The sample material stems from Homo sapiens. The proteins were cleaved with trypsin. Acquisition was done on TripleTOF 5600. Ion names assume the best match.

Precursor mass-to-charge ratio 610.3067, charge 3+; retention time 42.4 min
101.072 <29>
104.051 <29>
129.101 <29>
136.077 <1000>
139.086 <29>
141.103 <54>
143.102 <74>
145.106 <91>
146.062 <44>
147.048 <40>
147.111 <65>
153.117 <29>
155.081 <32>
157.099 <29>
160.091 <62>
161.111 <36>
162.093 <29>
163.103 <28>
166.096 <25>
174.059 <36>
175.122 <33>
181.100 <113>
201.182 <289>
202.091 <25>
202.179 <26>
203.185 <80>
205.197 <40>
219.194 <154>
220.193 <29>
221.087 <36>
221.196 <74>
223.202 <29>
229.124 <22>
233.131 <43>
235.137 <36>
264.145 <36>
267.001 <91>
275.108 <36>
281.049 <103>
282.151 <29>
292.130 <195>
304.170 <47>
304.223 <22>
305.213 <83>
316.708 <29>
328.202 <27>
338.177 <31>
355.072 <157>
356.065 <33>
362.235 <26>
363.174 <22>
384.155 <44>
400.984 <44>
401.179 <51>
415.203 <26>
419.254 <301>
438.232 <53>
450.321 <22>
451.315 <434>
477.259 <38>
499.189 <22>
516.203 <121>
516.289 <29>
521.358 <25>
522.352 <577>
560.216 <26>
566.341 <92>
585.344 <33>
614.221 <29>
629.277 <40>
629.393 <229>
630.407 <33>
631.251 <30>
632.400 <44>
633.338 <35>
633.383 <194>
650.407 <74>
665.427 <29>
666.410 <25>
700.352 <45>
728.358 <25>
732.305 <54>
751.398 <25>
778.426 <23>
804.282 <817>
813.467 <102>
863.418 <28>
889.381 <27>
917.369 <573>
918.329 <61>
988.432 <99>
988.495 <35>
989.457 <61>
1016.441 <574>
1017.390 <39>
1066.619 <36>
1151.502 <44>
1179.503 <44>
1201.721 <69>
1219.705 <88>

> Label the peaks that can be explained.
101.072 is Q immonium; 104.051 is M immonium; 136.077 is Y immonium; 146.062 is a(1); 174.059 is b(1); 292.130 is internal-YQ; 305.213 is whole tag; 401.179 is internal-DRE; 451.315 is y(1); 516.203 is internal-DDRE; 522.352 is y(2); 560.216 is b(4); 632.400 is y(3)-H2O; 633.383 is y(3)-NH3; 650.407 is y(3); 804.282 is b(6); 813.467 is y(4); 917.369 is b(7); 1016.441 is b(8); 1151.502 is a(9); 1179.503 is b(9)

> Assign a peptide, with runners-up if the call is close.
[Acetyl]-MDDREDLVYQAK[iTRAQ8plex] (0.99)